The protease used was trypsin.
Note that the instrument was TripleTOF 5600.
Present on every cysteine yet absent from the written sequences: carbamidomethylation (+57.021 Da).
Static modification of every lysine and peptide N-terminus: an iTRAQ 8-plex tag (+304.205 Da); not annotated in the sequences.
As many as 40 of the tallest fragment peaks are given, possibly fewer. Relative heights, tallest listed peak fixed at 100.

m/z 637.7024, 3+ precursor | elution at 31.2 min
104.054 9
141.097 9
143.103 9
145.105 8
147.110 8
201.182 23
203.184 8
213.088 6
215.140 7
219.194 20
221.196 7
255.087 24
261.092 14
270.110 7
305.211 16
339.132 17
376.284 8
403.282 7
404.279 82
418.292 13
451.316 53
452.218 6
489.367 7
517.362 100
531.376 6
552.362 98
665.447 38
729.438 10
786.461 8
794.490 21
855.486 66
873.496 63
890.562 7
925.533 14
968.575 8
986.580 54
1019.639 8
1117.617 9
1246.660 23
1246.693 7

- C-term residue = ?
  Lysine [K].

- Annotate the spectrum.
  y1 +K: 451.316
y2 +T: 552.362
y3 +I: 665.447
y4 +E: 794.490
y5 +M: 925.533
b1 +V: 404.279
b2 +L: 517.362
b4 +PD: 729.438
b5 +G: 786.461
b6 +S: 873.496
b7 +L: 986.580
b8 +M: 1117.617
b9 +E: 1246.660
b6-H2O: 855.486
b7-H2O: 968.575
a1: 376.284
a2: 489.367
internal-IT: 215.140
Imm-M: 104.054
whole tag: 305.211

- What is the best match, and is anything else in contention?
  VLPDGSLMEITK [99%]

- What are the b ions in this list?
  b1, b2, b4, b5, b6, b7, b8 and b9.

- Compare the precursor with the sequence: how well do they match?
  Error in ppm: -8.1 (calculated m/z 637.7075).

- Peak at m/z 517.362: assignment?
  Peak m/z 517.362 -> b2: the first 2 residues (VL), charge 1+.

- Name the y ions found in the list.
  y1, y2, y3, y4 and y5.